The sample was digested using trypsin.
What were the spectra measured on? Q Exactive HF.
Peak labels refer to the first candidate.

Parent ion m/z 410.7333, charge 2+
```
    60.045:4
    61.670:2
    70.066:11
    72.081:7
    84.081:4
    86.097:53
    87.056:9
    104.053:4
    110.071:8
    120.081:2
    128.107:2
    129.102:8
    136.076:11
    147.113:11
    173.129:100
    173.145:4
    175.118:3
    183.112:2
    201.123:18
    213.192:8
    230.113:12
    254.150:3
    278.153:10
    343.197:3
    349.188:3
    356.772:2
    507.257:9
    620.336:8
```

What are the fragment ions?
60.045 → a1
84.081 → imm(K-NH3)
86.097 → imm(L/I)
104.053 → imm(M)
129.102 → y1-H2O
147.113 → y1
173.129 → a2
183.112 → b2-H2O
201.123 → b2
230.113 → SAA internal
278.153 → y2
343.197 → LSAA internal
349.188 → y3
507.257 → y5
620.336 → y6

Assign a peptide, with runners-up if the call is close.
SLLSAAMK (high)